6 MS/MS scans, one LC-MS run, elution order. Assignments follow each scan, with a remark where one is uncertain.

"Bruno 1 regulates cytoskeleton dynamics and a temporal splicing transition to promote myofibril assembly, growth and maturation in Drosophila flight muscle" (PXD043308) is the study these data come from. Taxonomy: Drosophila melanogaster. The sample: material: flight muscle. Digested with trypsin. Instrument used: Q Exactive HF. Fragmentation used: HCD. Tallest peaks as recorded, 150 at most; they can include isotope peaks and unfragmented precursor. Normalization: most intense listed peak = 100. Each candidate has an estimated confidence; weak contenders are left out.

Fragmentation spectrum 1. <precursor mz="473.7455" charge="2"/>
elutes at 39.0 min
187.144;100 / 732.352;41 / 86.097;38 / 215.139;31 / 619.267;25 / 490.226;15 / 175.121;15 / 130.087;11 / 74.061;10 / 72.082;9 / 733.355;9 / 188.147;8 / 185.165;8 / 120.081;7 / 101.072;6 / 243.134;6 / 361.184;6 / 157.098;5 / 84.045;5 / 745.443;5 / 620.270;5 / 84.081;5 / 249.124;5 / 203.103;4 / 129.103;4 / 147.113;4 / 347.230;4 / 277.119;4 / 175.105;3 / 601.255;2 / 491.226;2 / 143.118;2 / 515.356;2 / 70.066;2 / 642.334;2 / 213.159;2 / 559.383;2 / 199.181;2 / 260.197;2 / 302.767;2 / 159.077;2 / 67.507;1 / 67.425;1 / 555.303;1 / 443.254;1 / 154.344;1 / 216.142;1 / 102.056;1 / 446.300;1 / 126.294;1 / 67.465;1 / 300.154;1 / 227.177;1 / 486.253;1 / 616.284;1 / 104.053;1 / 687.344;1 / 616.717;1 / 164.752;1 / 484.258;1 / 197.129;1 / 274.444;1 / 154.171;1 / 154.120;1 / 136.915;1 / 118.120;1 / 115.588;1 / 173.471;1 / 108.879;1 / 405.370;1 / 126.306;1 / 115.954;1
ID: TLLEQ[Deamidated]ADR
Conf.: 99%
Modified residues: deamidation on Q5; Order taken from the database: T1-L2, A6-D7
Peak labels:
175.12 y(1)
361.18 y(3)
490.23 y(4)
619.27 y(5)
732.35 y(6)
215.14 b(2)
601.26 y(5)-H2O
197.13 b(2)-H2O
74.06 a(1)
187.14 a(2)
199.18 internal-LL-CO
227.18 internal-LL
243.13 internal-LE
84.05 E-H2O immonium
86.10 L/I immonium
102.06 E immonium
188.15 a(2) 13C
216.14 b(2) 13C
491.23 y(4) 13C
620.27 y(5) 13C
733.36 y(6) 13C

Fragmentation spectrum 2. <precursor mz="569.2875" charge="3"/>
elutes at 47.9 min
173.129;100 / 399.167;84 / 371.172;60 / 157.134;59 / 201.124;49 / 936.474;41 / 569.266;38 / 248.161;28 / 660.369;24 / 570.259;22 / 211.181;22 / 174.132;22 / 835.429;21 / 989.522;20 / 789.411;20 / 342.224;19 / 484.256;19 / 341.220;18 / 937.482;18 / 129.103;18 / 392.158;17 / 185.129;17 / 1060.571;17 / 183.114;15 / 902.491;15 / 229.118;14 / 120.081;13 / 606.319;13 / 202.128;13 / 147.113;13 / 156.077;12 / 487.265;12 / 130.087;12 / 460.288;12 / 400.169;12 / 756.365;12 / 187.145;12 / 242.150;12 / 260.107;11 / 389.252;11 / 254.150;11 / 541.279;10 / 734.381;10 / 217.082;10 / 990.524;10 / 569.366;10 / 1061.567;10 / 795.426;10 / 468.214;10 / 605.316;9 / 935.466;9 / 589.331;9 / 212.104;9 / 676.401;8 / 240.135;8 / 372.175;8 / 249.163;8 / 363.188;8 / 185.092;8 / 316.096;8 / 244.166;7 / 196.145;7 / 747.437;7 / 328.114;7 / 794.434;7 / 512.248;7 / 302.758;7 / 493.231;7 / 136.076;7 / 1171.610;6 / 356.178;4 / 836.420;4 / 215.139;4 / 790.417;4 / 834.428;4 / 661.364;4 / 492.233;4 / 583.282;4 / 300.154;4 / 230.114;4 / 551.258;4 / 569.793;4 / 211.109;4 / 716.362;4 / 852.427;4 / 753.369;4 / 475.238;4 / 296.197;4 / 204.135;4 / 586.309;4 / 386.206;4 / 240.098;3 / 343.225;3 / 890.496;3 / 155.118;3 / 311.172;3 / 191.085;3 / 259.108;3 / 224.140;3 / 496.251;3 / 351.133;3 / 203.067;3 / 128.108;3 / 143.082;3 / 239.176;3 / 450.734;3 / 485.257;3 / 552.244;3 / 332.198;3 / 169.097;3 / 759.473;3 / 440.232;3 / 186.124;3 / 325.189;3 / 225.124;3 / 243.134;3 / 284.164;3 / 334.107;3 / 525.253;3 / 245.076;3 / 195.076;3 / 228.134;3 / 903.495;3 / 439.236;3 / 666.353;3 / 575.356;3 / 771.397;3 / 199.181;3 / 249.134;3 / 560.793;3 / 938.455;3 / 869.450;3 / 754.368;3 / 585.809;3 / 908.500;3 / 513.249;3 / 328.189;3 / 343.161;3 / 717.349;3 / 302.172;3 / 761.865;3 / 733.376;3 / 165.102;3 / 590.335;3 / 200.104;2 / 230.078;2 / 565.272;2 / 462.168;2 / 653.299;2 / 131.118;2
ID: ALDSMQASLEAEAK[Carbamidomethyl]GK
Conf.: 90%
Modified residues: carbamidomethylation on K14; Order taken from the database: A1-L2, S4-Q6
Peak labels:
147.11 y(1)
204.14 y(2)
389.25 y(3)
460.29 y(4)
589.33 y(5)
660.37 y(6)
789.41 y(7)
902.49 y(8)
989.52 y(9)
1060.57 y(10)
185.13 b(2)
300.15 b(3)
129.10 y(1)-H2O
130.09 y(1)-NH3
186.12 y(2)-H2O
771.40 y(7)-H2O
386.21 y(7)-H2O²⁺
585.81 y(11)-H2O²⁺
157.13 a(2)
316.10 internal-DSM-H2O
334.11 internal-DSM
462.17 internal-DSMQ
586.31 y(11)-H2O²⁺ 13C
590.34 y(5) 13C
790.42 y(7) 13C
903.50 y(8) 13C
990.52 y(9) 13C
1061.57 y(10) 13C

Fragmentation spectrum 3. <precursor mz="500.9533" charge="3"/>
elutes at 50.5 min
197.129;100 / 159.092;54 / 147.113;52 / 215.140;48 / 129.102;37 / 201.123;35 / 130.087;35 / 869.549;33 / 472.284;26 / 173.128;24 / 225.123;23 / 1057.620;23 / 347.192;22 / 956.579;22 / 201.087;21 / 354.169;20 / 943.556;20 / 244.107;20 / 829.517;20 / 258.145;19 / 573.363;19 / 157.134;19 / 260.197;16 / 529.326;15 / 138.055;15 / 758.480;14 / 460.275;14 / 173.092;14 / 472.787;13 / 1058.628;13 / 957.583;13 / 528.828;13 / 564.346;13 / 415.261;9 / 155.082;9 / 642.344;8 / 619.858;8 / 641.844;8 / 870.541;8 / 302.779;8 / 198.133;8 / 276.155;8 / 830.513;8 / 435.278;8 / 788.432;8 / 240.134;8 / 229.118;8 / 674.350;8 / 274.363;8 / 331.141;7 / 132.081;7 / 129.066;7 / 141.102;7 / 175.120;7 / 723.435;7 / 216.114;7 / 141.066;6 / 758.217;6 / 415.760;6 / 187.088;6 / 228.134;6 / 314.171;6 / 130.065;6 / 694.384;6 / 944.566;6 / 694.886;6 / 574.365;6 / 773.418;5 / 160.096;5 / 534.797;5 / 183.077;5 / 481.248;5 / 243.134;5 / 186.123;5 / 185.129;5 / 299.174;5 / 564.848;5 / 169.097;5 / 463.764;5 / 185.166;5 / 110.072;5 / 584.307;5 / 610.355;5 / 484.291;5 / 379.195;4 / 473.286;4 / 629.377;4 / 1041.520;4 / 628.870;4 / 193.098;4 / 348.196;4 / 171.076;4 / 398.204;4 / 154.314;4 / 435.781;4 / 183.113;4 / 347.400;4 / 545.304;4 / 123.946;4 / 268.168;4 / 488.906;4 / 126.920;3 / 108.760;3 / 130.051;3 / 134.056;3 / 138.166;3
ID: ISGWTSPK[Carbamidomethyl]DVILK
Conf.: 70%
Peak labels:
147.11 y(1)
260.20 y(2)
869.55 y(7)
435.28 y(7)²⁺
956.58 y(8)
1057.62 y(9)
694.38 y(12)²⁺
201.12 b(2)
258.15 b(3)
129.10 y(1)-H2O
130.09 y(1)-NH3
183.11 b(2)-H2O
240.13 b(3)-H2O
173.13 a(2)
331.14 internal-SGW
398.20 internal-PK[Carbamidomethyl]D
610.36 internal-PK[Carbamidomethyl]DVI
159.09 W immonium
160.10 W immonium 13C
435.78 y(7)²⁺ 13C
694.89 y(12)²⁺ 13C
957.58 y(8) 13C
1058.63 y(9) 13C

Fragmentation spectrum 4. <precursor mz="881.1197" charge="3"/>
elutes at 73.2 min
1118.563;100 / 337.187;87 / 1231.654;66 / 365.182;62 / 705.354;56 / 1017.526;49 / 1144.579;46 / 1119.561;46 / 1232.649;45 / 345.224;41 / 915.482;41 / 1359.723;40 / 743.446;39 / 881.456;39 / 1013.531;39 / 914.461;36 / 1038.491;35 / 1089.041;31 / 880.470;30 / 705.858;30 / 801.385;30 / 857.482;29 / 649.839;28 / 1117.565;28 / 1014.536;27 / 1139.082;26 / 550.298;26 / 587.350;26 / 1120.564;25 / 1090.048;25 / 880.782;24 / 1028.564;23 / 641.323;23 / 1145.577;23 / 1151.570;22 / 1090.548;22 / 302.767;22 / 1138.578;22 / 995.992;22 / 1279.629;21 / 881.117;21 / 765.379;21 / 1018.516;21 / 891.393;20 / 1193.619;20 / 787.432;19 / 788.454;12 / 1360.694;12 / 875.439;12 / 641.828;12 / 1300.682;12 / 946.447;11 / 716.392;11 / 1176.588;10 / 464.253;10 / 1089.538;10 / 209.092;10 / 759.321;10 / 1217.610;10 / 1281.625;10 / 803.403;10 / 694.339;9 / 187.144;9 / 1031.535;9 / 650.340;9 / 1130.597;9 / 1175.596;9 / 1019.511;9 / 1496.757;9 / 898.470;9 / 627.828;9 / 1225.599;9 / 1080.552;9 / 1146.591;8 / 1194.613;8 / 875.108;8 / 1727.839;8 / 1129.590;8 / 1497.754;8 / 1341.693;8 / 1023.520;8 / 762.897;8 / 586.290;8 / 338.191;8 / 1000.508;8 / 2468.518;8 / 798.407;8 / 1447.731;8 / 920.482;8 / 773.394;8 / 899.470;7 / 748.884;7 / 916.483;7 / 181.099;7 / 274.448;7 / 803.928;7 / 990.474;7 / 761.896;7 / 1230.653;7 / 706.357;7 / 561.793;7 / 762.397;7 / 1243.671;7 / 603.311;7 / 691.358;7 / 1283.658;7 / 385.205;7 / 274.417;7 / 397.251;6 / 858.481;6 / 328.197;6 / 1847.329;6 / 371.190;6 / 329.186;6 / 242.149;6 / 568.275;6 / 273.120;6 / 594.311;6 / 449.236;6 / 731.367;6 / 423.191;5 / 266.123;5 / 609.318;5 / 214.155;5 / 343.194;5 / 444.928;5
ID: KHEALVSDLEAFGNTIQALQEQAK at M+1
Conf.: 80%
Other candidates: KHEALVSDLEAFGN[Deamidated]TIQALQEQAK - 10%
The 1 Da shift has two readings: isotope or deamidation.
Peak labels, taking the likeliest candidate:
603.31 y(5)
716.39 y(6)
787.43 y(7)
915.48 y(8)
1028.56 y(9)
1243.67 y(11)
1300.68 y(12)
1447.73 y(13)
1031.54 y(19)²⁺
561.79 b(10)²⁺
1193.62 b(11)
328.20 y(3)-H2O
329.19 y(3)-NH3
586.29 y(5)-NH3
898.47 y(8)-NH3
449.24 y(8)-H2O²⁺
1283.66 y(12)-NH3
1175.60 b(11)-H2O
1176.59 b(11)-NH3
875.11 precursor-NH3³⁺
875.44 precursor-NH3³⁺ 13C
899.47 y(8)-NH3 13C
916.48 y(8) 13C
1194.61 b(11) 13C

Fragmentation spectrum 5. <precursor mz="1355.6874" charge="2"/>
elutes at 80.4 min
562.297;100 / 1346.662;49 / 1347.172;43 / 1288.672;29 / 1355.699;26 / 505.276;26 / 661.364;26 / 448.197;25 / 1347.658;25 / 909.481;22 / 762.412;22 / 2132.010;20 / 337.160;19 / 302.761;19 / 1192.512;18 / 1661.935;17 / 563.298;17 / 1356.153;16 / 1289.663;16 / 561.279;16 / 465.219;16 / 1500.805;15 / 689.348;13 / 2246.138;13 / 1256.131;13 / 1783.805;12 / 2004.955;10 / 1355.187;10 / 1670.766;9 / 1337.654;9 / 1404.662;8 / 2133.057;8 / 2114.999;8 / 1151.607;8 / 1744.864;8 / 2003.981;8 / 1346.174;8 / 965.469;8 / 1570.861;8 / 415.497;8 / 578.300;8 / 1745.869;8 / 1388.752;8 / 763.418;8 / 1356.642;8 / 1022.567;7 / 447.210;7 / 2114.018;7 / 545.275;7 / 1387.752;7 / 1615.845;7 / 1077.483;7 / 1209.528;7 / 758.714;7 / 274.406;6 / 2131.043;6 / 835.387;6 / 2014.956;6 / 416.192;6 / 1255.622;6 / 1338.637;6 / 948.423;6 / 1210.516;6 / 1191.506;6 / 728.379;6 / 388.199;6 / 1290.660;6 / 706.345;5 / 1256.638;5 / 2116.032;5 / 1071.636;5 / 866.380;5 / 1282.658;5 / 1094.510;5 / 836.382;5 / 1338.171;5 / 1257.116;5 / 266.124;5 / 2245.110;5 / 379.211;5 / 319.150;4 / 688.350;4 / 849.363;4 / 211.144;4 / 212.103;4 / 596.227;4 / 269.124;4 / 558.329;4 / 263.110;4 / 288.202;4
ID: QAHQIQC[Carbamidomethyl]VEDLVHEIFTVGPNFK at M+1
Conf.: 99%
Modified residues: carbamidomethylation on C7; Order taken from the database: Q1-A2, P20-K23
Peak labels:
505.28 y(4)
562.30 y(5)
661.36 y(6)
762.41 y(7)
909.48 y(8)
1022.57 y(9)
1151.61 y(10)
1288.67 y(11)
1387.75 y(12)
1500.81 y(13)
1615.85 y(14)
1744.86 y(15)
2003.98 y(17)
2132.01 y(18)
2245.11 y(19)
1255.62 y(21)²⁺
337.16 b(3)
465.22 b(4)
578.30 b(5)
866.38 b(7)
965.47 b(8)
1094.51 b(9)
1209.53 b(10)
545.28 y(5)-NH3
2114.02 y(18)-H2O
319.15 b(3)-H2O
447.21 b(4)-H2O
448.20 b(4)-NH3
561.28 b(5)-NH3
688.35 b(6)-H2O
849.36 b(7)-NH3
948.42 b(8)-NH3
1077.48 b(9)-NH3
1191.51 b(10)-H2O
1192.51 b(10)-NH3
1404.66 b(12)-NH3
1670.77 b(14)-NH3
835.39 b(14)-H2O²⁺
2131.04 b(18)-NH3
1346.17 precursor-H2O²⁺
1346.66 precursor-NH3²⁺
212.10 internal-PN
266.12 internal-HQ
269.12 internal-GPN
416.19 internal-GPNF
563.30 y(5) 13C
689.35 b(6)-H2O 13C
763.42 y(7) 13C
1256.13 y(21)²⁺ 13C
1256.64 y(21)²⁺ 13C2
1347.17 precursor-NH3²⁺ 13C
1388.75 y(12) 13C
1745.87 y(15) 13C

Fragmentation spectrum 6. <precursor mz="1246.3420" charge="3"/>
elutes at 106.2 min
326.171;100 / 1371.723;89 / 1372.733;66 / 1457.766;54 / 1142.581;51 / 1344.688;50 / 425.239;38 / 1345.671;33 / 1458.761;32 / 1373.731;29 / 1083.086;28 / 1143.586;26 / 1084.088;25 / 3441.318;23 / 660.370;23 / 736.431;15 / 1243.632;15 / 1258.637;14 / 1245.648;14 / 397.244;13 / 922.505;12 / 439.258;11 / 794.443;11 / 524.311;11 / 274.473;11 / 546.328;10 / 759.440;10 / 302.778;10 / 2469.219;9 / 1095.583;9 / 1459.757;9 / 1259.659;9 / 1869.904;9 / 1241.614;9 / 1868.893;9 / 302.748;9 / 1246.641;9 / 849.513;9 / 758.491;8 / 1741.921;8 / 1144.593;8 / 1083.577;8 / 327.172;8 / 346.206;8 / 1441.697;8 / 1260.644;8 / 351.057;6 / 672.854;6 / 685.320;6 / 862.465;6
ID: LPLDPSIIMDYIPIDVVVNGIITTGYYVNSLQAK at M+2
Conf.: 90%
Modified residues: none; Order taken from the database: L1-D4, P5-I7, M9-D10, P13-V18, N19-I21, G25-Y26, S30-K34
Peak labels:
546.33 y(5)
660.37 y(6)
759.44 y(7)
922.51 y(8)
1142.58 y(10)
1243.63 y(11)
1344.69 y(12)
672.85 y(12)²⁺
1457.77 y(13)
1741.92 y(16)
439.26 b(4)
736.43 b(7)
849.51 b(8)
1095.58 b(10)
1258.64 b(11)
1371.72 b(12)
862.47 y(16)-H2O²⁺
326.17 internal-PLD
425.24 internal-PIDV
524.31 internal-PIDVV
327.17 internal-PLD 13C
1143.59 y(10) 13C
1144.59 y(10) 13C2
1372.73 b(12) 13C
1373.73 b(12) 13C2
1458.76 y(13) 13C
1459.76 y(13) 13C2